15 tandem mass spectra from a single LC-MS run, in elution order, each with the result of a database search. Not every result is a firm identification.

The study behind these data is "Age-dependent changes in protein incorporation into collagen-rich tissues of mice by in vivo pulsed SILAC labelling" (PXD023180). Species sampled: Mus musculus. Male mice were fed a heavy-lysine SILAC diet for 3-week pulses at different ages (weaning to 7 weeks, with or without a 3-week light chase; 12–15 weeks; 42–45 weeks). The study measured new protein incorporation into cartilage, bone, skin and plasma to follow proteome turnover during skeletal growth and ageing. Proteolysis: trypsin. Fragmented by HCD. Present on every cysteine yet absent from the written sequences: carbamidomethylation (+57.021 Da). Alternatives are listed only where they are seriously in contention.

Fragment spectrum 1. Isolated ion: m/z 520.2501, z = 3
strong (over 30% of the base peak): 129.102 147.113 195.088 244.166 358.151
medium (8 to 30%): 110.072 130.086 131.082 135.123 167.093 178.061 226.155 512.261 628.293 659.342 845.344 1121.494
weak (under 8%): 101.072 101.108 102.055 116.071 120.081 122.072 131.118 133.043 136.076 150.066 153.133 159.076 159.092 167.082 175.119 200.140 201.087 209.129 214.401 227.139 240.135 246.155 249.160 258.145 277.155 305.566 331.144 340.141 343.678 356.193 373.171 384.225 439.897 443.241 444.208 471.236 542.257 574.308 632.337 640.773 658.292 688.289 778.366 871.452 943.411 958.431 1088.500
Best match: GHYIGCPSAKEDPK [99%]
Mass error: +2.5 ppm; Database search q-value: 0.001
Labelled peaks: {"y1": 147.113, "y2": 244.166, "y8": 871.452, "y10": 1088.500, "b2": 195.088, "b3": 358.151, "b4": 471.236, "b6": 688.289, "b9": 943.411, "b12(2+)": 658.292, "y1-H2O": 129.102, "y1-NH3": 130.086, "y2-H2O": 226.155, "y2-NH3": 227.139, "b3-H2O": 340.141, "a2": 167.093, "a4": 443.241, "int(SA-CO)": 131.082, "int(SA)": 159.076, "int(AK)": 200.140, "int(KE-H2O)": 240.135, "int(YI-CO)": 249.160, "int(KE)": 258.145, "int(YI)": 277.155, "int(IGC)": 331.144, "int(KED)": 373.171, "int(PSAK)": 384.225, "int(AKED)": 444.208, "int(PSAKED)": 628.293, "imm(K)": 101.108, "imm(E)": 102.055, "imm(H)": 110.072, "imm(C(cam))": 133.043, "imm(Y)": 136.076}

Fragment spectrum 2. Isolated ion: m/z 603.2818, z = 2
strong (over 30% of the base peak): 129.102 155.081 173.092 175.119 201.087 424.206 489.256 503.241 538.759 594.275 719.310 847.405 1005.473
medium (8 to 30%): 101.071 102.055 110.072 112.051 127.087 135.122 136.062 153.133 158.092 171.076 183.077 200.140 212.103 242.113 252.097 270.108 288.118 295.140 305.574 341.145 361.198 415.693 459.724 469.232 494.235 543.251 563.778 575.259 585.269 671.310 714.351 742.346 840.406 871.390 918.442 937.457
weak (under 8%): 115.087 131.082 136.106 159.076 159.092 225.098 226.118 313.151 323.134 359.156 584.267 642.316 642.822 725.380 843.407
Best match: EASAKDDQWR [99%]
Mass error: +1.5 ppm; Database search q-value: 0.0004
Labelled peaks: {"y1": 175.119, "y2": 361.198, "y3": 489.256, "y5": 719.310, "y6": 847.405, "y6(2+)": 424.206, "y7": 918.442, "y7(2+)": 459.724, "y8": 1005.473, "y8(2+)": 503.241, "y9(2+)": 538.759, "b2": 201.087, "b3": 288.118, "b4": 359.156, "y1-NH3": 158.092, "y6-NH3(2+)": 415.693, "y8-H2O(2+)": 494.235, "b2-H2O": 183.077, "b3-H2O": 270.108, "b4-H2O": 341.145, "b6-H2O": 584.267, "a1": 102.055, "a2": 173.092, "p-H2O(2+)": 594.275, "int(AS-CO)": 131.082, "int(AS)": 159.076, "int(AK)": 200.140, "imm(Q)": 101.071, "imm(W)": 159.092}

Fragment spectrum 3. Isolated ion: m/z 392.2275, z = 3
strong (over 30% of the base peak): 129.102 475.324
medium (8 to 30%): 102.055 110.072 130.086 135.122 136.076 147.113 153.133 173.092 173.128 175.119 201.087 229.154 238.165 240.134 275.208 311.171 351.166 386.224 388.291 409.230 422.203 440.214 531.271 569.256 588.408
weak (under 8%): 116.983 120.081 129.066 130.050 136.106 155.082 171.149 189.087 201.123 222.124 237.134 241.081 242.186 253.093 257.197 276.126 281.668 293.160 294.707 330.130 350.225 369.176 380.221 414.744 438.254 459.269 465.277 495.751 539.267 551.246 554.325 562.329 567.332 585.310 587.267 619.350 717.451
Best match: EKAEELSLKK [99%]
Mass error: +0.1 ppm; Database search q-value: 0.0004
Labelled peaks: {"y1": 147.113, "y2": 275.208, "y3": 388.291, "y4": 475.324, "y4(2+)": 238.165, "y5": 588.408, "y5(2+)": 294.707, "y6": 717.451, "y8(2+)": 459.269, "b5": 587.267, "y1-H2O": 129.102, "y1-NH3": 130.086, "y2-H2O": 257.197, "y6-H2O(2+)": 350.225, "y7-H2O(2+)": 414.744, "b2-H2O": 240.134, "b3-H2O": 311.171, "b4-H2O": 440.214, "b5-H2O": 569.256, "a1": 102.055, "p-H2O(3+)": 386.224, "int(AEE)": 330.130}

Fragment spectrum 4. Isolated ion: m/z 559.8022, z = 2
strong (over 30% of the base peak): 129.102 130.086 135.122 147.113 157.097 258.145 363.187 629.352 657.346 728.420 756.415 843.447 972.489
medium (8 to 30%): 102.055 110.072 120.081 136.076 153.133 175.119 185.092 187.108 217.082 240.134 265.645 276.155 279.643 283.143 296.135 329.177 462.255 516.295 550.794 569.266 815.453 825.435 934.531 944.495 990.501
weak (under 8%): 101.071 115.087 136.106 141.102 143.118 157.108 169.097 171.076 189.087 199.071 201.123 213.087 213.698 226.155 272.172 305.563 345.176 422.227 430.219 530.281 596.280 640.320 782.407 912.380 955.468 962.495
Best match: RSWQVVSEK [99%]
Mass error: +1.6 ppm; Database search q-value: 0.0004
Labelled peaks: {"y1": 147.113, "y2": 276.155, "y3": 363.187, "y4": 462.255, "y8": 962.495, "b3": 430.219, "b4(2+)": 279.643, "b5": 657.346, "b5(2+)": 329.177, "b6": 756.415, "b7": 843.447, "b7(2+)": 422.227, "b8": 972.489, "y1-H2O": 129.102, "y1-NH3": 130.086, "y2-H2O": 258.145, "y3-H2O": 345.176, "b5-NH3": 640.320, "b7-H2O": 825.435, "b8-NH3": 955.468, "a5": 629.352, "a6": 728.420, "a7": 815.453, "a8": 944.495, "p-H2O(2+)": 550.794, "int(VS-H2O)": 169.097, "int(VS)": 187.108, "int(SE-CO)": 189.087, "int(SE-H2O)": 199.071, "int(SE)": 217.082, "imm(Q)": 101.071, "imm(E)": 102.055}

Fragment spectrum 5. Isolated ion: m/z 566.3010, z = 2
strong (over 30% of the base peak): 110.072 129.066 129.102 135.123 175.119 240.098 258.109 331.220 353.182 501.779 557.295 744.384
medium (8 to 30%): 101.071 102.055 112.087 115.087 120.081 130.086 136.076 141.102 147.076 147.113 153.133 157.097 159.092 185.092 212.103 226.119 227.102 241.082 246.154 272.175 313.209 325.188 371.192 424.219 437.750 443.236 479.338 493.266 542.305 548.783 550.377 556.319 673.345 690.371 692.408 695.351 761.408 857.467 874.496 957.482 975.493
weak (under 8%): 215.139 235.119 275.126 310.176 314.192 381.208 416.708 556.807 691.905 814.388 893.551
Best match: EQLAMVERR [99%]
Mass error: +0.7 ppm; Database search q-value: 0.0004
Labelled peaks: {"y1": 175.119, "y2": 331.220, "y5": 690.371, "y6": 761.408, "y6(2+)": 381.208, "y7": 874.496, "y7(2+)": 437.750, "y8(2+)": 501.779, "b2": 258.109, "b3": 371.192, "b8": 957.482, "y2-H2O": 313.209, "y2-NH3": 314.192, "y3-NH3": 443.236, "y4-NH3": 542.305, "y5-NH3": 673.345, "y6-NH3": 744.384, "y7-NH3": 857.467, "y8-NH3(2+)": 493.266, "b2-H2O": 240.098, "b2-NH3": 241.082, "b3-H2O": 353.182, "b4-H2O": 424.219, "a1": 102.055, "p-H2O(2+)": 557.295, "imm(Q)": 101.071, "imm(R-NH3)": 112.087}

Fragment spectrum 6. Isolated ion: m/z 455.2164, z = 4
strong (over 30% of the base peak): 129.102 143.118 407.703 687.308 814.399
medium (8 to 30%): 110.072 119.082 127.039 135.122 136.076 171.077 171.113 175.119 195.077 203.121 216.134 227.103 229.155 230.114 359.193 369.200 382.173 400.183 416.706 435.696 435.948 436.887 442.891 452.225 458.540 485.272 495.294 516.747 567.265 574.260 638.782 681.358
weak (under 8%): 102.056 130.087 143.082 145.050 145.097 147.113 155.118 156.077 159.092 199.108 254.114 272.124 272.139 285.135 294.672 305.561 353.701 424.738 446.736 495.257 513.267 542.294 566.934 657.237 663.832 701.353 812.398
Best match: TQSKPEDEADEWARR [99%]
Mass error: +1.4 ppm; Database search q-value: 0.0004
Labelled peaks: {"y1": 175.119, "y4(2+)": 294.672, "y5(2+)": 359.193, "y6(2+)": 416.706, "y7(2+)": 452.225, "y8(2+)": 516.747, "y9(2+)": 574.260, "y10(2+)": 638.782, "y11(2+)": 687.308, "y11(3+)": 458.540, "b2": 230.114, "b5": 542.294, "y6-H2O": 814.399, "y6-H2O(2+)": 407.703, "int(PEDEAD)": 657.237, "imm(E)": 102.056, "imm(W)": 159.092}

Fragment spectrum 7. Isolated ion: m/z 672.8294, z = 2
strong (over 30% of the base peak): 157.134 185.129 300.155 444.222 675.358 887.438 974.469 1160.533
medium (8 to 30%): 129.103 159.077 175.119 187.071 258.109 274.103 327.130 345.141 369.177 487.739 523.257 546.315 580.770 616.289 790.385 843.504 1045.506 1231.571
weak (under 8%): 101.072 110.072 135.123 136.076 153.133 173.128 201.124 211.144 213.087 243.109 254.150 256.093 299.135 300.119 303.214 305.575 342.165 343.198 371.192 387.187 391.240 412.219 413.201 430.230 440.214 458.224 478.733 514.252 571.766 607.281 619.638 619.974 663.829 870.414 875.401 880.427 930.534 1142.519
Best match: IADASPDEGWKR [99%]
Mass error: -2.0 ppm; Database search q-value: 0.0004
Labelled peaks: {"y1": 175.119, "y2": 303.214, "y4": 546.315, "y5": 675.358, "y6": 790.385, "y7": 887.438, "y7(2+)": 444.222, "y8": 974.469, "y8(2+)": 487.739, "y9": 1045.506, "y9(2+)": 523.257, "y10": 1160.533, "y10(2+)": 580.770, "y11": 1231.571, "y11(2+)": 616.289, "b2": 185.129, "b3": 300.155, "b4": 371.192, "b5": 458.224, "y6-NH3(2+)": 387.187, "y7-NH3": 870.414, "y8-H2O(2+)": 478.733, "y9-H2O(2+)": 514.252, "y10-H2O": 1142.519, "y10-H2O(2+)": 571.766, "y11-H2O(2+)": 607.281, "b5-H2O": 440.214, "a2": 157.134, "a4": 343.198, "a5": 430.230, "p-H2O(2+)": 663.829, "int(AS)": 159.077, "int(AD)": 187.071, "int(PD)": 213.087, "int(DAS-H2O)": 256.093, "int(ADA)": 258.109, "int(DAS)": 274.103, "int(SPD)": 300.119, "int(ADAS)": 345.141}

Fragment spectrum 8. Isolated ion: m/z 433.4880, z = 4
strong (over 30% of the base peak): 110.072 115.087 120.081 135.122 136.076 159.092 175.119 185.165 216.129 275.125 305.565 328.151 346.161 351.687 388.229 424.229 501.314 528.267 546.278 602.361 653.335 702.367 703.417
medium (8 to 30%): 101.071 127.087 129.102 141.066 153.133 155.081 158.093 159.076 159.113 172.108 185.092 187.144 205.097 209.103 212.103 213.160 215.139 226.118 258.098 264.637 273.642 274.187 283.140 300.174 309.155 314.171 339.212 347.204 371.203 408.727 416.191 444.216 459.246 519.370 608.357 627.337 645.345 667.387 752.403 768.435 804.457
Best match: HHALSVGPQTTTLNVR [99%]
Mass error: +0.3 ppm; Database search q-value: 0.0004
Labelled peaks: {"y1": 175.119, "y2": 274.187, "y3": 388.229, "y4": 501.314, "y5": 602.361, "y7": 804.457, "b2": 275.125, "b3": 346.161, "b4": 459.246, "b5": 546.278, "b5(2+)": 273.642, "b6": 645.345, "b7": 702.367, "b7(2+)": 351.687, "y1-NH3": 158.093, "y3-NH3": 371.203, "b3-H2O": 328.151, "b5-H2O": 528.267, "b5-H2O(2+)": 264.637, "b6-H2O": 627.337, "b6-H2O(2+)": 314.171, "int(GP-CO)": 127.087, "int(GP)": 155.081, "int(TL-CO)": 187.144, "int(HA)": 209.103, "int(TL)": 215.139, "int(PQ)": 226.118, "int(GPQ)": 283.140, "imm(Q)": 101.071, "imm(H)": 110.072}

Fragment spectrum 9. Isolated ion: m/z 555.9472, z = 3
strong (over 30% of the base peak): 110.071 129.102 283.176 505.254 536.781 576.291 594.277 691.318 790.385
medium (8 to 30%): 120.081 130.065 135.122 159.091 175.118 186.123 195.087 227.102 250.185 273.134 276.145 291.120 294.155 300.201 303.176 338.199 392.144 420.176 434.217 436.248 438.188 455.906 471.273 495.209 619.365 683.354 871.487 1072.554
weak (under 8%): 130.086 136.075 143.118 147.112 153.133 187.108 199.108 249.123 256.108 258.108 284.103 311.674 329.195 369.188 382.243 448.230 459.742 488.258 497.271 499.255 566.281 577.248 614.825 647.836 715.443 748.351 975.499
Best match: NWHGVPGKVDAAMAGR [99%]
Mass error: -0.5 ppm; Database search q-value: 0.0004
Labelled peaks: {"y1": 175.118, "y3": 303.176, "y4": 434.217, "y5": 505.254, "y6": 576.291, "y8": 790.385, "y9(2+)": 459.742, "y11": 1072.554, "y11(2+)": 536.781, "y13(2+)": 614.825, "y14(2+)": 683.354, "y14(3+)": 455.906, "b3": 438.188, "b4": 495.209, "b5": 594.277, "b7": 748.351, "b9(2+)": 488.258, "b2-NH3": 284.103, "b3-H2O": 420.176, "b5-NH3": 577.248, "a2": 273.134, "a5": 566.281, "int(GK)": 186.123, "int(HG)": 195.087, "int(DAA)": 258.108, "int(PGK)": 283.176, "int(HGV)": 294.155, "int(VPGK)": 382.243, "int(PGKVD)": 497.271, "imm(H)": 110.071, "imm(W)": 159.091}

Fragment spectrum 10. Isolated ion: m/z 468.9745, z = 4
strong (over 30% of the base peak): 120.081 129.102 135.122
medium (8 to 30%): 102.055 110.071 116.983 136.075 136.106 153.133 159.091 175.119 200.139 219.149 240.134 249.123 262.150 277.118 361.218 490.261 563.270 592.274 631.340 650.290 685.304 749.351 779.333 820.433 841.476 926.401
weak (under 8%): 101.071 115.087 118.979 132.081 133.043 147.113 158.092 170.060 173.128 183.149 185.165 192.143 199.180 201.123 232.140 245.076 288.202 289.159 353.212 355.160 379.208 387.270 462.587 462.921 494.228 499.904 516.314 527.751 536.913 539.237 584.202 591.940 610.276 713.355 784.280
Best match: VFEKDEAKFECEVSR [99%]
Mass error: -1.8 ppm; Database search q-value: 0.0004
Labelled peaks: {"y1": 175.119, "y2": 262.150, "y3": 361.218, "y4": 490.261, "y5": 650.290, "y6": 779.333, "y7": 926.401, "y8(2+)": 527.751, "y9(2+)": 563.270, "y11(2+)": 685.304, "y12(2+)": 749.351, "y12(3+)": 499.904, "y14(3+)": 591.940, "y1-NH3": 158.092, "a2": 219.149, "imm(E)": 102.055, "imm(F)": 120.081, "imm(C(cam))": 133.043, "y14(3+) iso1": 592.274}

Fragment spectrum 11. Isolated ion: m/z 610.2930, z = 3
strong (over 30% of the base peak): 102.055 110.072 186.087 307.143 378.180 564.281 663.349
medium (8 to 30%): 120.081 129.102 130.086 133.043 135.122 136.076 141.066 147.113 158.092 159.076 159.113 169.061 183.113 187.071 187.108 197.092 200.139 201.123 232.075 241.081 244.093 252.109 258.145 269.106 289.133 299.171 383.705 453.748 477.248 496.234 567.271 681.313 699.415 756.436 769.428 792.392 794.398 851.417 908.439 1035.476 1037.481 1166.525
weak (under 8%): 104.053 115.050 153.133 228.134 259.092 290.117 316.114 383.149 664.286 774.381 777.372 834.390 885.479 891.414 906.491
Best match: ANLMHNLGGEEVSVACK [99%]
Mass error: -2.0 ppm; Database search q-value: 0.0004
Labelled peaks: {"y1": 147.113, "y2": 307.143, "y3": 378.180, "y4": 477.248, "y5": 564.281, "y6": 663.349, "y7": 792.392, "y10": 1035.476, "b2": 186.087, "b3": 299.171, "b5": 567.271, "b6": 681.313, "b7": 794.398, "b8": 851.417, "b9": 908.439, "b10": 1037.481, "b11": 1166.525, "y1-H2O": 129.102, "y1-NH3": 130.086, "y2-H2O": 289.133, "y2-NH3": 290.117, "y7-H2O": 774.381, "b2-NH3": 169.061, "b6-NH3": 664.286, "b7-NH3": 777.372, "b8-NH3": 834.390, "b9-NH3": 891.414, "a2": 158.092, "int(GG)": 115.050, "int(GE-CO)": 159.076, "int(VS-CO)": 159.113, "int(GE)": 187.071, "int(VS)": 187.108, "int(NL-CO)": 200.139, "int(NL)": 228.134, "int(AC)": 232.075, "int(EE-H2O)": 241.081, "int(GGE)": 244.093, "int(HN)": 252.109, "int(SVA)": 258.145, "int(EE)": 259.092, "int(MH)": 269.106, "int(GEE)": 316.114, "int(MHN)": 383.149, "int(NLMH)": 496.234, "imm(E)": 102.055, "imm(M)": 104.053, "imm(H)": 110.072, "imm(C(cam))": 133.043}

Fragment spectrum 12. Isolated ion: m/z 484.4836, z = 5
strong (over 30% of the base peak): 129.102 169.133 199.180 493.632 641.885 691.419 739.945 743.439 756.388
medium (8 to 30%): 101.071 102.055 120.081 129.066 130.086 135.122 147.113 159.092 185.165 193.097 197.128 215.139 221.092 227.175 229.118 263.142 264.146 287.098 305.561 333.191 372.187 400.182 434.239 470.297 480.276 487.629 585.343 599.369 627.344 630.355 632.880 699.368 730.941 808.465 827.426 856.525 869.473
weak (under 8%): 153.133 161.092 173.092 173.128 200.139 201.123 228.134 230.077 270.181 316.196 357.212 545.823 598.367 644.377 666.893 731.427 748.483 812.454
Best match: AGDNIKVEIPVLGRPKPTVTWK [90%]
Mass error: +0.9 ppm; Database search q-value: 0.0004
Labelled peaks: {"y1": 147.113, "y2": 333.191, "y3": 434.239, "y10(2+)": 585.343, "y11(2+)": 641.885, "y12(2+)": 691.419, "y13(2+)": 739.945, "y13(3+)": 493.632, "b2": 129.066, "b8": 827.426, "y1-H2O": 129.102, "y1-NH3": 130.086, "y11-H2O(2+)": 632.880, "y13-H2O(2+)": 730.941, "y13-NH3(2+)": 731.427, "a2": 101.071, "int(VLG)": 270.181, "int(GDN)": 287.098, "int(KVE)": 357.212, "int(GDNI)": 400.182, "int(IKVE)": 470.297, "imm(E)": 102.055, "imm(W)": 159.092}

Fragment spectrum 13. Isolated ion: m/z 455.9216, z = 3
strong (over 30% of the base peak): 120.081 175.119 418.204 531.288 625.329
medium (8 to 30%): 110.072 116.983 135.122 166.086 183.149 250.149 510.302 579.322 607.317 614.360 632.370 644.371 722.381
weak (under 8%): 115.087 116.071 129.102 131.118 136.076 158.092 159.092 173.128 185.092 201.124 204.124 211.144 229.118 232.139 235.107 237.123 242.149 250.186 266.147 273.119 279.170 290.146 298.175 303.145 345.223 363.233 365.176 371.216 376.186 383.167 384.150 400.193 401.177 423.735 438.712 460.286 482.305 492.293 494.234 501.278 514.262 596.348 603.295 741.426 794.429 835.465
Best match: ISAMKIPLYSSR [80%]
Labelled peaks: {"y1": 175.119, "y5": 625.329, "y6": 722.381, "y7": 835.465, "b2": 201.124, "b5": 531.288, "b5(2+)": 266.147, "b6": 644.371, "b7": 741.426, "b7(2+)": 371.216, "y1-NH3": 158.092, "y3-H2O(2+)": 166.086, "y4-H2O": 494.234, "y5-H2O": 607.317, "b5-NH3": 514.262, "a2": 173.128, "int(IP-CO)": 183.149, "int(IP)": 211.144, "imm(Y)": 136.076}

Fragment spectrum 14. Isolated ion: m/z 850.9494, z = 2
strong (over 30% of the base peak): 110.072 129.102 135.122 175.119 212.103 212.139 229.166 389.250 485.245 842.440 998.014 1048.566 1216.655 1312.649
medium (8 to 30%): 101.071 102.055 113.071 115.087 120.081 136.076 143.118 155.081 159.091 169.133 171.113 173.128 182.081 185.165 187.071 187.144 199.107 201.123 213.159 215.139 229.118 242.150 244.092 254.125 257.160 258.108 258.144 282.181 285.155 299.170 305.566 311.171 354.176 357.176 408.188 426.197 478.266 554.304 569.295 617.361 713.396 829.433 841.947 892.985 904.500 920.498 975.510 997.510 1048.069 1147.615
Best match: NRVDQLTQELDTLR [90%]
Mass error: -0.6 ppm; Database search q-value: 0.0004
Labelled peaks: {"y1": 175.119, "y3": 389.250, "y5": 617.361, "y8": 975.510, "y10": 1216.655, "b4": 485.245, "b11": 1312.649, "b2-NH3": 254.125, "p-H2O(2+)": 841.947, "p-NH3(2+)": 842.440, "int(DQL)": 357.176, "imm(Q)": 101.071, "imm(E)": 102.055}

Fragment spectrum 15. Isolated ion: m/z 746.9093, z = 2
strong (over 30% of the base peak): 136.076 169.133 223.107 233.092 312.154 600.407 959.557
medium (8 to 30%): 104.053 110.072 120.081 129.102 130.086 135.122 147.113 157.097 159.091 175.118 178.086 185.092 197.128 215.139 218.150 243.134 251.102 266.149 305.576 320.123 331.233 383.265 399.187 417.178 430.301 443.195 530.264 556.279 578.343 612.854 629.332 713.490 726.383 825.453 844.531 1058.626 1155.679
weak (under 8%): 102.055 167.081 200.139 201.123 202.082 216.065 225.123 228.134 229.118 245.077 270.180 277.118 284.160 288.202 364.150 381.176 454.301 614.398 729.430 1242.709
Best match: YSSPVDMLGIVLAK [99%]
Mass error: +2.2 ppm; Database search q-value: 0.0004
Labelled peaks: {"y1": 147.113, "y2": 218.150, "y3": 331.233, "y4": 430.301, "y6": 600.407, "y7": 713.490, "y8": 844.531, "y9": 959.557, "y10": 1058.626, "y11": 1155.679, "y11(2+)": 578.343, "y12": 1242.709, "b2": 251.102, "y1-H2O": 129.102, "y1-NH3": 130.086, "y2-H2O": 200.139, "y2-NH3": 201.123, "y12-H2O(2+)": 612.854, "b2-H2O": 233.092, "b3-H2O": 320.123, "b4-H2O": 417.178, "a2": 223.107, "int(SP-CO)": 157.097, "int(SP-H2O)": 167.081, "int(PV-CO)": 169.133, "int(SP)": 185.092, "int(PV)": 197.128, "int(SPV-H2O)": 266.149, "int(GIV)": 270.180, "int(SPV)": 284.160, "int(PVD)": 312.154, "int(LGIV)": 383.265, "int(SPVD)": 399.187, "int(PVDM)": 443.195, "int(PVDML)": 556.279, "imm(M)": 104.053, "imm(Y)": 136.076}